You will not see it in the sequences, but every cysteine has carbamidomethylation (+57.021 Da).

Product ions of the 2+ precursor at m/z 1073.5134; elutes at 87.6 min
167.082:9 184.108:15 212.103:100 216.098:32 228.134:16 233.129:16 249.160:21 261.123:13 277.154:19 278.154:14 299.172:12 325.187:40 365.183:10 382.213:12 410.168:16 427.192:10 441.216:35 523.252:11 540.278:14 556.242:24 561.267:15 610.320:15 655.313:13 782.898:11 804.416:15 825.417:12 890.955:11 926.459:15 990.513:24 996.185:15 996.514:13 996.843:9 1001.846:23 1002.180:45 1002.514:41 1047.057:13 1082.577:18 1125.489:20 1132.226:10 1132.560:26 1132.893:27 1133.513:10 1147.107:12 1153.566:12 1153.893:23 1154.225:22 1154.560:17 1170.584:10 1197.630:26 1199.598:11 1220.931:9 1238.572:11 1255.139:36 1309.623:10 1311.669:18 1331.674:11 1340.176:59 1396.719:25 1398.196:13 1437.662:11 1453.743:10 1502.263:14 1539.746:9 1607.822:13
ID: YIAPYTGAAIAEYFM(+15.99)YTGK 55%
Precursor neutral mass: 2145.012 Da
Ions assigned:
1125.489 y9
1238.572 y10
1309.623 y11
655.313 y11++
1437.662 y13
277.154 b2
249.160 a2

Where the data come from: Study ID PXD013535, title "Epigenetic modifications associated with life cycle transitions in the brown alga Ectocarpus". Sample: Ectocarpus siliculosus. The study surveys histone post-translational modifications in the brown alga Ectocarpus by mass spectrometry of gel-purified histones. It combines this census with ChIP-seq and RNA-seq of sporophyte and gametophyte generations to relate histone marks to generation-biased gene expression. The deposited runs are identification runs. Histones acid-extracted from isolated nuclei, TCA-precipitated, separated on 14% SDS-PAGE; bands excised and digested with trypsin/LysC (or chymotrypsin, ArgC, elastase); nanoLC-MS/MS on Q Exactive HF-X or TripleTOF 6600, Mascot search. Experimental condition: strain: Ec32; material: histones from isolated nuclei; extract: acid-extracted histones, SDS-PAGE gel band, protease digest. Digestion of the proteins employed trypsin. Mass spectrometer Q Exactive HF-X, fragmentation HCD.